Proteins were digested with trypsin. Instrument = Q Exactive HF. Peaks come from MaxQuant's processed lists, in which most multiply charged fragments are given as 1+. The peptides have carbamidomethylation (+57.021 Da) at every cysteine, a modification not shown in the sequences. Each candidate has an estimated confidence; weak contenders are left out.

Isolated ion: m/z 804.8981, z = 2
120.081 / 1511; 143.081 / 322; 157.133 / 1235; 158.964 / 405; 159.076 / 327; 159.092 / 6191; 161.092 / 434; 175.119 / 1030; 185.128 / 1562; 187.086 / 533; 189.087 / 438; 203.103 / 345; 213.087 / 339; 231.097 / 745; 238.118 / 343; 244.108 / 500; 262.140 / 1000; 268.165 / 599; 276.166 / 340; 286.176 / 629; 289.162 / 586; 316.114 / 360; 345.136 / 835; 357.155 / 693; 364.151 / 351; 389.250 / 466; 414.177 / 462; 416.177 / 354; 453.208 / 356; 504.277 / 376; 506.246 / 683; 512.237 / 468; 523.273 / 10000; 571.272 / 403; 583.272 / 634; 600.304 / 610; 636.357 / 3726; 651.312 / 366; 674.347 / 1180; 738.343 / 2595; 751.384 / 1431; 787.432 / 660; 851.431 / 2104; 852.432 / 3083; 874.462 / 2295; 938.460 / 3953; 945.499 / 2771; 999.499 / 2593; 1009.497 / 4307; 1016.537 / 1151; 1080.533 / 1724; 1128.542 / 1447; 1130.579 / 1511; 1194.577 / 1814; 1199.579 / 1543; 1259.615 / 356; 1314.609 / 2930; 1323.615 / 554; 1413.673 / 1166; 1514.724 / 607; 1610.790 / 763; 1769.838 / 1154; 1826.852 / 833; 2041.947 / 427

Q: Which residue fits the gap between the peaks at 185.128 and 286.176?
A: The residue matching the gap of 101.048 is threonine (T), residue mass 101.048.

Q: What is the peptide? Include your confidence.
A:
1) ALTENAASLSM[Oxidation]DLTR (prob. 99%)

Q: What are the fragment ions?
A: 157.133 [a2], 175.119 [y1], 185.128 [b2], 268.165 [b3-H2O], 276.166 [y2], 286.176 [b3], 389.250 [y3], 416.177 [TENA internal], 504.277 [y4], 512.237 [b5-NH3], 583.272 [b6-NH3], 651.312 [y5], 674.347 [y6-CH4SO], 738.343 [y6], 787.432 [y7-CH4SO], 851.431 [y7], 874.462 [y8-CH4SO], 938.460 [y8], 945.499 [y9-CH4SO], 1009.497 [y9], 1016.537 [y10-CH4SO], 1080.533 [y10], 1130.579 [y11-CH4SO], 1194.577 [y11], 1259.615 [y12-CH4SO], 1323.615 [y12]